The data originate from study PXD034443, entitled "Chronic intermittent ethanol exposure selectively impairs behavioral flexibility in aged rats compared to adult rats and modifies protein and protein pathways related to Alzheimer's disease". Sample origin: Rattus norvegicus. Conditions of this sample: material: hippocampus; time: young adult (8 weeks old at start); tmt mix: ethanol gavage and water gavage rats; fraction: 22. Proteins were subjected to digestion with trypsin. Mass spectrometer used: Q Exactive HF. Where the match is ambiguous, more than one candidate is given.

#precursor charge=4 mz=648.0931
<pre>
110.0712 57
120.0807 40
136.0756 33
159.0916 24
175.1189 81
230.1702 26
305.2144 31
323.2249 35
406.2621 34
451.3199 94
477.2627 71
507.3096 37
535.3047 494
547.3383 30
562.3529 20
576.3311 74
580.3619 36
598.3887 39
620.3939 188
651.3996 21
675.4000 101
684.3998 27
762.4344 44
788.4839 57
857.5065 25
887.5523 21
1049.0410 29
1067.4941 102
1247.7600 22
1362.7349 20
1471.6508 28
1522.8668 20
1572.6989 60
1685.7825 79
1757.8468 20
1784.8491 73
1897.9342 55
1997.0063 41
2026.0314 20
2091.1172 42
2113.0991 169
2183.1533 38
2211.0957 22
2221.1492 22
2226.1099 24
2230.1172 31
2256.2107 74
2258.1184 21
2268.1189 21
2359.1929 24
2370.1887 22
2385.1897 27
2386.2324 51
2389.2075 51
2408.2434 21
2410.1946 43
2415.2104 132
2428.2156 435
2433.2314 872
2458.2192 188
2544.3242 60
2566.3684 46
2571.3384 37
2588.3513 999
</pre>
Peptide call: none found
Measured neutral mass: 2588.343 Da